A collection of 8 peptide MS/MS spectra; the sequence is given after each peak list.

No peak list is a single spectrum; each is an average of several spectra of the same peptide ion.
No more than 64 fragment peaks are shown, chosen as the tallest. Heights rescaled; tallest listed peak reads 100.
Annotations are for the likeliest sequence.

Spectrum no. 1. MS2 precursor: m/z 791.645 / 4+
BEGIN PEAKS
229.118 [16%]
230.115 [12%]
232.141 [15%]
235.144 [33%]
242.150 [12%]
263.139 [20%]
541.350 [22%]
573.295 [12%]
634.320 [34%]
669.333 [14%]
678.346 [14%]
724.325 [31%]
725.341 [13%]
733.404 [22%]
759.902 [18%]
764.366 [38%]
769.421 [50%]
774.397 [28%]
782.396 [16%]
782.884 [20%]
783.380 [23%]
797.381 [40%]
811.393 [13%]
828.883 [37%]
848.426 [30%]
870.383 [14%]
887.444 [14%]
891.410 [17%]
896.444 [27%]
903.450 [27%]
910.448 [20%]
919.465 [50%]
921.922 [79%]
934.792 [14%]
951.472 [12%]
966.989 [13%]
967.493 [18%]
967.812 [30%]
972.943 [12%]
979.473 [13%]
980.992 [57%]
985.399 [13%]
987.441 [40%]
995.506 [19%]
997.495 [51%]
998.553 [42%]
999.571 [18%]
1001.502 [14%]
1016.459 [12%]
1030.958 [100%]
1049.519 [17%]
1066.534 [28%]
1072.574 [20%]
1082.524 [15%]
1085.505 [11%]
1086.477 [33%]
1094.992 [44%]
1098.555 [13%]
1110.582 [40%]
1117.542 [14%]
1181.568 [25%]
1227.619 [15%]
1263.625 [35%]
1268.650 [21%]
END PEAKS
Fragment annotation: 733.404 (y6), 848.426 (y7 +D), 919.465 (y8 +A), 1066.534 (y9 +F), 634.320 (y17^3), 934.792 (y25^3), 967.812 (y26^3 +V), 263.139 (b2 +YV), 1263.625 (b11), 980.992 (b18^2), 1049.519 (b19^2 +H), 235.144 (a2)
ID: YVVITSVDRDDLRDGGAQHFADC[+57.0215]ITAIR
Match confidence: 0.90
Could also be: -
Protein: Lipoyl synthase (lipA, P60716); Species: Escherichia coli

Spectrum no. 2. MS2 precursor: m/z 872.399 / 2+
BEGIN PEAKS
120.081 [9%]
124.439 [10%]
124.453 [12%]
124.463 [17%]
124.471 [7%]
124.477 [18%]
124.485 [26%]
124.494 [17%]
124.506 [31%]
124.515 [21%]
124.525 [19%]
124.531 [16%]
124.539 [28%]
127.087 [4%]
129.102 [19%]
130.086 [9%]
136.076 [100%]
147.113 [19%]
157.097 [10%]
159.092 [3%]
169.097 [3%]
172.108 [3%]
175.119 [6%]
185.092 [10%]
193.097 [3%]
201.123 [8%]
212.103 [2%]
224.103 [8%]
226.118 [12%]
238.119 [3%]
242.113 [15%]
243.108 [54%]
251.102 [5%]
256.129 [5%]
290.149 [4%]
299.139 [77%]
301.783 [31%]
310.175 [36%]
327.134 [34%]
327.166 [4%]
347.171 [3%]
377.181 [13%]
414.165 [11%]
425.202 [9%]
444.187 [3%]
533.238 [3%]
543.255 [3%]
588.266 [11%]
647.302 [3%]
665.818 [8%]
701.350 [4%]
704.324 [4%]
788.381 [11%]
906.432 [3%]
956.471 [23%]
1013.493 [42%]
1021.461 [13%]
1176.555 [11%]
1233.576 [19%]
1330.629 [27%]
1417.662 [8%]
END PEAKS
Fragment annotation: 147.113 (y1 +K), 310.175 (y2 +Y), 425.202 (y3 +D), 588.266 (y4 +Y), 701.350 (y5 +L), 788.381 (y6 +S), 956.471 (y8 +PA), 1013.493 (y9 +G), 1176.555 (y10 +Y), 1233.576 (y11 +G), 1330.629 (y12 +P), 665.818 (y12^2), 1417.662 (y13 +S), 327.134 (b2 +YY), 414.165 (b3 +S), 129.102 (y1-H2O), 130.086 (y1-NH3), 299.139 (a2), 157.097 (int(SP-CO)), 169.097 (int(PA)), 185.092 (int(SP)), 201.123 (int(SL)), 224.103 (int(SPG-H2O)), 226.118 (int(GPA)), 238.119 (int(PAS-H2O)), 242.113 (int(SPG)), 251.102 (int(YS)), 256.129 (int(PAS)), 543.255 (int(PGYGPA)), 647.302 (int(PASLYD)), 136.076 (imm. Y)
ID: YYSPGYGPASLYDYK
Match confidence: 0.99
Could also be: -

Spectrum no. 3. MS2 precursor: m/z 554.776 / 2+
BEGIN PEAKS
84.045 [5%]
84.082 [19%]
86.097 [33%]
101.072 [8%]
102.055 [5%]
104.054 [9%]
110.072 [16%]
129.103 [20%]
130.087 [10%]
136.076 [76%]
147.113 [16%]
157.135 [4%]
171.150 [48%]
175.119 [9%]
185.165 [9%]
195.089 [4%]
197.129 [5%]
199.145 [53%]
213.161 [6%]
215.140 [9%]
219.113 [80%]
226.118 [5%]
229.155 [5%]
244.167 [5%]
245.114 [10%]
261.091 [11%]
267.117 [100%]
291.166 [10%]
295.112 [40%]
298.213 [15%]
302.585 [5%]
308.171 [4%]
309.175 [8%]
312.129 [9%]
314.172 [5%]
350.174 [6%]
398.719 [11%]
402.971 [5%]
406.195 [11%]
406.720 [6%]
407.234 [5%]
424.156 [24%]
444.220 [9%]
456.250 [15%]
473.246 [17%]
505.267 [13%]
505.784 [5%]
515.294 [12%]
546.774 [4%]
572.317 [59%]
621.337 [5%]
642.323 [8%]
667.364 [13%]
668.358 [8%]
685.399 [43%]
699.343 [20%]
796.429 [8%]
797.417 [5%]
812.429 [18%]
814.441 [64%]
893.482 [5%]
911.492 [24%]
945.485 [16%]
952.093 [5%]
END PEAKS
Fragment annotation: 147.113 (y1 +K), 515.294 (y4 +PRD), 572.317 (y5 +G), 685.399 (y6 +L), 814.441 (y7 +E), 945.485 (y8 +M), 473.246 (y8^2), 295.112 (b2 +YM), 424.156 (b3 +E), 129.103 (y1-H2O), 130.087 (y1-NH3), 245.114 (y2-NH3), 796.429 (y7-H2O), 797.417 (y7-NH3), 398.719 (y7-H2O^2), 267.117 (a2), 261.091 (int(ME)), 84.045 (imm. E-H2O), 84.082 (imm. K-NH3), 86.097 (imm. L/I), 102.055 (imm. E), 104.054 (imm. M), 136.076 (imm. Y)
ID: YMELGPRDK
Match confidence: 0.99
Could also be: -
Protein: Fumarate reductase flavoprotein subunit (frdA, P00363); Species: Escherichia coli

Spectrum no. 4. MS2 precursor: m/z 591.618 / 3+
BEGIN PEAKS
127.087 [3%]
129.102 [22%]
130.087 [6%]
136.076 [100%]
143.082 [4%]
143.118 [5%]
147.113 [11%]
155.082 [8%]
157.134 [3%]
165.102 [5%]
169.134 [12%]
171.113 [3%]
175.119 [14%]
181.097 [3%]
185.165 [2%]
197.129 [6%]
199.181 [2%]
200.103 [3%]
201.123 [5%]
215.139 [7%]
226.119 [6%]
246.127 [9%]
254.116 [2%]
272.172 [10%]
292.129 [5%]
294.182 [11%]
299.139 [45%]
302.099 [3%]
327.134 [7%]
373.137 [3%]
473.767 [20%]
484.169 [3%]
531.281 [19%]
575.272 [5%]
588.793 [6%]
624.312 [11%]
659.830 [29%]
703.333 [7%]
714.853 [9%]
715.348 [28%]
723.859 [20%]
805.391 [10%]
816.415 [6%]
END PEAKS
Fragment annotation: 175.119 (y1 +R), 246.127 (y3^2 +C[+57.0215]R), 473.767 (y7^2), 531.281 (y8^2 +D), 588.793 (y9^2 +D), 624.312 (y10^2 +A), 659.830 (y11^2 +A), 723.859 (y12^2 +Q), 805.391 (y13^2 +Y), 327.134 (b2 +YY), 575.272 (y4-NH3), 703.333 (y5-NH3), 816.415 (y6-NH3), 714.853 (y12-H2O^2), 715.348 (y12-NH3^2), 299.139 (a2), 143.082 (int(AA)), 200.103 (int(QA)), 292.129 (int(YQ)), 302.099 (int(ADD)), 373.137 (int(AADD)), 136.076 (imm. Y)
ID: YYQAADDILQTC[+57.0215]RR
Match confidence: 0.99
Could also be: -
Protein: Phosphoethanolamine transferase EptA (eptA, P30845); Species: Escherichia coli

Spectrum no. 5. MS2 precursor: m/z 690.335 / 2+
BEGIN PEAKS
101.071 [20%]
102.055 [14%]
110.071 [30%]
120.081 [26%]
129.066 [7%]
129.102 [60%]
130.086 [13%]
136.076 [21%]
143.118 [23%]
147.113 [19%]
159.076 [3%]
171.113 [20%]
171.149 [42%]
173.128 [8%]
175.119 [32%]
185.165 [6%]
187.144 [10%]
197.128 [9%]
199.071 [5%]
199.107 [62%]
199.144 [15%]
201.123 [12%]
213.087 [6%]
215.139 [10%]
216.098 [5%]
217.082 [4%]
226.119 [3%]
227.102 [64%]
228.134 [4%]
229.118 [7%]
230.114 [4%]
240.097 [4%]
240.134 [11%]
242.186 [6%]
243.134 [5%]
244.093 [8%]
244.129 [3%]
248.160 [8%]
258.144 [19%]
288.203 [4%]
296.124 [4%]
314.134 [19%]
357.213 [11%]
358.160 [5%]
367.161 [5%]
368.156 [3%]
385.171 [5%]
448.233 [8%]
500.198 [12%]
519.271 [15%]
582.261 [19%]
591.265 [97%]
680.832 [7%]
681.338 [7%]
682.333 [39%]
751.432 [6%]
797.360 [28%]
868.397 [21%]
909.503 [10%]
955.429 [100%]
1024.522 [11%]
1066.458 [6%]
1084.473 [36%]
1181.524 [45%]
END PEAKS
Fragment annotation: 175.119 (y1 +R), 288.203 (y2 +I), 448.233 (y3 +C[+57.0215]), 519.271 (y4 +A), 682.333 (y5 +Y), 797.360 (y6 +D), 868.397 (y7 +A), 955.429 (y8 +S), 1084.473 (y9 +E), 1181.524 (y10 +P), 591.265 (y10^2), 199.144 (b2 +VV), 1066.458 (y9-H2O), 582.261 (y10-H2O^2), 171.149 (a2), 159.076 (int(SA)), 197.128 (int(VP)), 199.071 (int(ES-H2O)), 199.107 (int(PE-CO)), 217.082 (int(ES)), 227.102 (int(PE)), 296.124 (int(PES-H2O)), 314.134 (int(PES)), 385.171 (int(PESA)), 500.198 (int(PESAD)), 102.055 (imm. E), 136.076 (imm. Y)
ID: VVPESADYAC[+57.0215]IR
Match confidence: 0.99
Could also be: -
Protein: UPF0702 transmembrane protein YcaP (ycaP, P75839); Species: Escherichia coli

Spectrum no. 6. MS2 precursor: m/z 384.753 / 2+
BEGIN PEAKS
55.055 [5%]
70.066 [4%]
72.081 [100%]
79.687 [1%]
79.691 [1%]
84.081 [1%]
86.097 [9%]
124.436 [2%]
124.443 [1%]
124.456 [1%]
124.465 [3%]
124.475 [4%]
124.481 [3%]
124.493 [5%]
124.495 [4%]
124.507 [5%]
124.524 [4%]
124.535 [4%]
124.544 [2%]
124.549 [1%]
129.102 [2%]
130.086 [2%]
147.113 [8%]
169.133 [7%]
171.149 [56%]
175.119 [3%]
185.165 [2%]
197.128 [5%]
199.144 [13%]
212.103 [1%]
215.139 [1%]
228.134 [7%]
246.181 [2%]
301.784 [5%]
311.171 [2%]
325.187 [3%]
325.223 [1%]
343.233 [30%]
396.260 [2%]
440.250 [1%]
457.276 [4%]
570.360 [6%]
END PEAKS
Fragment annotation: 147.113 (y1 +K), 246.181 (y2 +V), 343.233 (y3 +P), 457.276 (y4 +N), 570.360 (y5 +L), 199.144 (b2 +VV), 129.102 (y1-H2O), 130.086 (y1-NH3), 325.223 (y3-H2O), 440.250 (y4-NH3), 171.149 (a2), 169.133 (int(PV-CO)), 197.128 (int(PV)), 212.103 (int(NP)), 228.134 (int(LN)), 311.171 (int(NPV)), 325.187 (int(LNP)), 70.066 (imm. P), 72.081 (imm. V), 84.081 (imm. K-NH3), 86.097 (imm. L/I)
ID: VVLNPVK
Match confidence: 0.99
Could also be: -

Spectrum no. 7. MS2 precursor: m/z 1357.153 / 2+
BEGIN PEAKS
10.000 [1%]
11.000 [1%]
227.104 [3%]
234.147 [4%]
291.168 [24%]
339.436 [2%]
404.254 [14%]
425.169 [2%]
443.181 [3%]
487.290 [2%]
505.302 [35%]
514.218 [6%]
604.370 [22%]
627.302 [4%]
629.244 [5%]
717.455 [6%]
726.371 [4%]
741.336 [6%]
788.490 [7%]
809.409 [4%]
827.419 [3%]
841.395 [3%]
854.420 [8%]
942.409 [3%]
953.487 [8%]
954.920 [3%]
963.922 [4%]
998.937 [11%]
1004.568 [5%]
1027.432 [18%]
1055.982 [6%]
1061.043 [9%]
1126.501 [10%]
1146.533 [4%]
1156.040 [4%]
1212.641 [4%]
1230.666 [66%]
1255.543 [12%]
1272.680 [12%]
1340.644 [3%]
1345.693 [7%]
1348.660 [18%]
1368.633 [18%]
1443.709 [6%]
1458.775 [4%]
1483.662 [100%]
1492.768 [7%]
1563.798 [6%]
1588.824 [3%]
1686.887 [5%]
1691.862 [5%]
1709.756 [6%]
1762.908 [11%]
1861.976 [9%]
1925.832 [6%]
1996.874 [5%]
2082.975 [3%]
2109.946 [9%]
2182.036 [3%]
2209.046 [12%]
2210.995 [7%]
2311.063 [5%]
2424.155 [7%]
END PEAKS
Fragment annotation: 234.147 (y2 +SK), 291.168 (y3 +G), 404.254 (y4 +I), 505.302 (y5 +T), 604.370 (y6 +V), 717.455 (y7 +I), 788.490 (y8 +A), 1004.568 (y10 +SE), 1230.666 (y12 +PE), 1345.693 (y13 +D), 1458.775 (y14 +I), 1686.887 (y16 +VE), 1061.043 (y19^2 +RYD), 1027.432 (b7), 1126.501 (b8 +V), 1255.543 (b9 +E), 1368.633 (b10 +I), 1483.662 (b11 +D), 1709.756 (b13 +PE), 1925.832 (b15 +SE), 1996.874 (b16 +A), 998.937 (b16^2), 2109.946 (b17 +I), 487.290 (y5-H2O), 1146.533 (b19-H2O^2), 1340.644 (a10), 1348.660 (p-NH3^2), 227.104 (int(PE)), 443.181 (int(PESE)), 514.218 (int(PESEA)), 627.302 (int(PESEAI))
ID: WYQDRYDVEIDPESEAIVTIGSK
Match confidence: 0.99
Could also be: -
Protein: Glutamate-pyruvate aminotransferase AlaC (alaC, P77434); Species: Escherichia coli

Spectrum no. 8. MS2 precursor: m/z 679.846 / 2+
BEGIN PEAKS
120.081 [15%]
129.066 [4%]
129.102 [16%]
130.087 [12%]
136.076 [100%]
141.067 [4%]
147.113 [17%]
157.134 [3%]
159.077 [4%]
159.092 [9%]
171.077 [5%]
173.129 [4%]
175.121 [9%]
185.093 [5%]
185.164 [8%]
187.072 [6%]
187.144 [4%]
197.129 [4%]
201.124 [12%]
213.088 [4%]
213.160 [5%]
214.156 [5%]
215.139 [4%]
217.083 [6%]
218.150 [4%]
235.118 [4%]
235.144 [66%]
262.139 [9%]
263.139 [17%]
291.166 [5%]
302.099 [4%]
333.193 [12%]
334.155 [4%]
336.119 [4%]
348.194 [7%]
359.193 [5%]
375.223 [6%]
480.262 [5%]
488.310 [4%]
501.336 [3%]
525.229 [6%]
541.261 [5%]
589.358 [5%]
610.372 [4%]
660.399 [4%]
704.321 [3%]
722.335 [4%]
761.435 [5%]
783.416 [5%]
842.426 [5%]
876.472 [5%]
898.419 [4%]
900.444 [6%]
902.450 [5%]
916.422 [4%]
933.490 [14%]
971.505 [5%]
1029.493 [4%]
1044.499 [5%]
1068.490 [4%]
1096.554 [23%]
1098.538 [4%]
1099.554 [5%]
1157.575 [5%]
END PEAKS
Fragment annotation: 147.113 (y1 +K), 262.139 (y2 +D), 375.223 (y3 +L), 488.310 (y4 +L), 589.358 (y5 +T), 660.399 (y6 +A), 761.435 (y7 +T), 876.472 (y8 +D), 933.490 (y9 +G), 1096.554 (y10 +Y), 263.139 (b2 +YV), 129.102 (y1-H2O), 130.087 (y1-NH3), 235.144 (a2), 187.144 (int(TL-CO)), 197.129 (int(TL-H2O)), 215.139 (int(TL)), 217.083 (int(DT)), 336.119 (int(YGD)), 136.076 (imm. Y)
ID: YVYGDTATLLDK
Match confidence: 0.99
Could also be: -
Protein: Anaerobic C4-dicarboxylate transporter DcuB (dcuB, P0ABN9); Species: Escherichia coli

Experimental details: The analysed material came from Escherichia coli. The data were collected using HCD fragmentation.